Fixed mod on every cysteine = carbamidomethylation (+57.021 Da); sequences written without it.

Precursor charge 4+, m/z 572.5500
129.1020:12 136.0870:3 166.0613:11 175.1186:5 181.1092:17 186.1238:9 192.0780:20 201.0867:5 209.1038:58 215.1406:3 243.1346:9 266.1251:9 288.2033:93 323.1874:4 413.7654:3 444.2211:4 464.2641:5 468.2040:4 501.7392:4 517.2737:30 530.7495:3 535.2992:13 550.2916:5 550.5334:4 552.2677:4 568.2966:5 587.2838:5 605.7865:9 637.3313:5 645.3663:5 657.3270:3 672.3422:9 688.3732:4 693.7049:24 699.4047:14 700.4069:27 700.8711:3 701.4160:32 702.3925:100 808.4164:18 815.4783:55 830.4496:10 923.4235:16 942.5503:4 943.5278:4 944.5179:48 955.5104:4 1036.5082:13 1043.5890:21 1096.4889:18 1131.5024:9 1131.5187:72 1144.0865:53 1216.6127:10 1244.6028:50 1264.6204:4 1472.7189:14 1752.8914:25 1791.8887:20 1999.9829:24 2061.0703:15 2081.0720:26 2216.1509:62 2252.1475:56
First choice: AHGIGVHSQDEIVELGKNDLR
ID confidence: 99%
Formula: C97H159N31O33
Precursor mass error: -0.3 ppm
Bond coverage: 16 of 20
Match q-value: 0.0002
Order not shown by the fragments: I4-V6, S8-Q9, N18-D19
Peak identities:
129.1020 12 unknown
136.0870 3 unknown
166.0613 11 unknown
175.1186 5 y1
181.1092 17 a2
186.1238 9 internal-GK
192.0780 20 unknown
201.0867 5 unknown
209.1038 58 b2
215.1406 3 internal-EI-CO
243.1346 9 internal-EI
266.1251 9 b3
288.2033 93 y2
323.1874 4 y5++
413.7654 3 unknown
444.2211 4 b9++
464.2641 5 unknown
468.2040 4 unknown
501.7392 4 b10++
517.2737 30 y4
530.7495 3 unknown
535.2992 13 b6
550.2916 5 unknown
550.5334 4 unknown
552.2677 4 unknown
568.2966 5 prec-NH3++++
587.2838 5 unknown
605.7865 9 unknown
637.3313 5 unknown
645.3663 5 y5
657.3270 3 unknown
672.3422 9 b13++
688.3732 4 unknown
693.7049 24 y19+++
699.4047 14 unknown
700.4069 27 unknown
700.8711 3 y12++
701.4160 32 unknown
702.3925 100 y6
808.4164 18 y14++
815.4783 55 y7
830.4496 10 unknown
923.4235 16 unknown
942.5503 4 unknown
943.5278 4 unknown
944.5179 48 y8
955.5104 4 unknown
1036.5082 13 unknown
1043.5890 21 y9
1096.4889 18 unknown
1131.5024 9 unknown
1131.5187 72 b11
1144.0865 53 prec++
1216.6127 10 a12
1244.6028 50 b12
1264.6204 4 unknown
1472.7189 14 b14
1752.8914 25 y15
1791.8887 20 unknown
1999.9829 24 b19
2061.0703 15 y19-H2O
2081.0720 26 unknown
2216.1509 62 y20
2252.1475 56 unknown

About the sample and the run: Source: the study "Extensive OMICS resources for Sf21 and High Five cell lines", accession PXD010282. The study's record names Spodoptera frugiperda and Trichoplusia ni. Protein cleavage by trypsin. Charge deconvolution was applied to those fragments whose charge was readable.